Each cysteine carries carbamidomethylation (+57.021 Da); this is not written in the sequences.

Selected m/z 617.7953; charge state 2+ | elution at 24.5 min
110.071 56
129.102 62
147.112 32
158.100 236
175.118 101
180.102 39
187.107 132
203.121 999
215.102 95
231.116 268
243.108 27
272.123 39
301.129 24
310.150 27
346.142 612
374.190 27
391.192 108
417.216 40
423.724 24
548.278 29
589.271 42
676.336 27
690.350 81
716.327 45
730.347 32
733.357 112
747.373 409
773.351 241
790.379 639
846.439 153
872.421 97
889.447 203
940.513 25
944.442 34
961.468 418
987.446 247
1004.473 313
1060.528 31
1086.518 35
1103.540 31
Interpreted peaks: 175.12 [y1 +R], 391.19 [y3 +SE], 676.34 [y5 +Q[+0.9840]R], 733.36 [y6 +G], 790.38 [y7 +G], 889.45 [y8 +V], 1004.47 [y9 +D], 1103.54 [y10 +V], 231.12 [b2 +MV], 346.14 [b3 +D], 716.33 [y6-NH3], 773.35 [y7-NH3], 872.42 [y8-NH3], 987.45 [y9-NH3], 1086.52 [y10-NH3], 203.12 [a2], 187.11 [VD-CO internal], 215.10 [VD internal], 272.12 [DVG internal]
Peptide: MVDVGGQ[+0.9840]RSER
Reliability: very high
Chemical formula: C48H83N17O19S
Intensity explained: 70%
Cleavages seen: 8 of 10

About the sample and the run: Sample organism: Homo sapiens. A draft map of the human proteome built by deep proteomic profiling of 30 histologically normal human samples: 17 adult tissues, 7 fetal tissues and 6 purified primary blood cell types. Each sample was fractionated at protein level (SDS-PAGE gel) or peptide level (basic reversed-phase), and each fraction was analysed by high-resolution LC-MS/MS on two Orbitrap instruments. Sample conditions: clinical group: histologically normal; time: adult; material: spinal cord; extract: basic reversed-phase peptide fractionation; method: basic reversed-phase fractionation, LTQ Orbitrap Elite; fraction: 22. Peptides were generated by digestion with trypsin. Ion dissociation was performed by HCD.